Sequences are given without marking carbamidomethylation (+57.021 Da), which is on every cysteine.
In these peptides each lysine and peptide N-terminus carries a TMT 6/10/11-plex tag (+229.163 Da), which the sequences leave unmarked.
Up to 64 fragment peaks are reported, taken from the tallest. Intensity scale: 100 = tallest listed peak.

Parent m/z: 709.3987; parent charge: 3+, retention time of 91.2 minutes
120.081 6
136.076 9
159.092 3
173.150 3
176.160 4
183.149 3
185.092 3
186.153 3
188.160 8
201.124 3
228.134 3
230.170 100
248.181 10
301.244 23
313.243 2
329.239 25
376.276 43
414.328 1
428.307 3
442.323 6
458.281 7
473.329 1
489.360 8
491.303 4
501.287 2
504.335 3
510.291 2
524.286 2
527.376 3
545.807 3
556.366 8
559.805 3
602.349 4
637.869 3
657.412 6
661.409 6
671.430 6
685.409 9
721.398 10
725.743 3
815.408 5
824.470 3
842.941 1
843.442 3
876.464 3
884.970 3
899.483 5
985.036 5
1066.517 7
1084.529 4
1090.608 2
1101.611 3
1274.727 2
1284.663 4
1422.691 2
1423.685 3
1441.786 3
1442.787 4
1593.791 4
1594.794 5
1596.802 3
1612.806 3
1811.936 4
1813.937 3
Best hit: not identified

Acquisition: Species of origin: Mus musculus. Mice were colonized from birth with the minimal microbiota Oligo-MM with or without Extibacter muris and fed a low-fat or high-fat diet for eight weeks. Liver proteomes were measured by TMT-labelled untargeted proteomics to assess the effect of E. muris colonization. Sample conditions: material: liver. Digest: trypsin. Recorded on Q Exactive HF.